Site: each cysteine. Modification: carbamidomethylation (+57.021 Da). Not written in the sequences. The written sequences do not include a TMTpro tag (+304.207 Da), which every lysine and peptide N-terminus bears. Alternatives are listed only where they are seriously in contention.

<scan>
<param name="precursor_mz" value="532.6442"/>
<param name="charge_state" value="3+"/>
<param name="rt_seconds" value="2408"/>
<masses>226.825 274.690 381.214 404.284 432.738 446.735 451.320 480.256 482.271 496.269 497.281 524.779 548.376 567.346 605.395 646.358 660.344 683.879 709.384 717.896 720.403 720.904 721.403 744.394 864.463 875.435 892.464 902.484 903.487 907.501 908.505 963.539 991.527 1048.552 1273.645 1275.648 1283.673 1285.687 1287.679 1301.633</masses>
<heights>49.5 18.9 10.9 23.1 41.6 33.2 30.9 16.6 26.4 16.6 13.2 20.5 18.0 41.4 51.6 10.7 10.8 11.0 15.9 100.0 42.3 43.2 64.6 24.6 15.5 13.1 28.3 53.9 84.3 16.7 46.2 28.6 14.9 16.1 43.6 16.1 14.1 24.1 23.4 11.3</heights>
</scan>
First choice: RGENMVGPK, probability 99%
Mods: only the fixed ones
Molecular formula: C56[13C]14H120N16[15N]4O19S
Monoisotopic mass: 1594.9110 Da
Share of listed intensity explained: 29%
Cleavages seen: 5 of 8
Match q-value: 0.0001
Protein match: Carbamoyl phosphate synthase small chain (carA, Q6MPJ7)
Residues: 165-173
Organism: Bdellovibrio bacteriovorus
Order not fixed by the main ion series: R1-N4
Matched peaks: {"605.40": "y3+", "446.74": "b5++", "451.32": "y1+", "963.54": "a6+", "892.46": "b5+", "744.39": "b4-NH3+", "524.78": "b7++", "274.69": "y2++", "548.38": "y2+", "496.27": "b6++", "1048.55": "b7+", "864.46": "a5+", "991.53": "b6+", "875.44": "b5-NH3+", "381.21": "b4++"}

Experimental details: The sample is from Bdellovibrio bacteriovorus HD100. The sample: strain: HD100 and K-12 MG1655; material: cell pellet; genotype: wild type; medium: Ca/HEPES buffer. Digested with trypsin. The instrument was Orbitrap Fusion Lumos.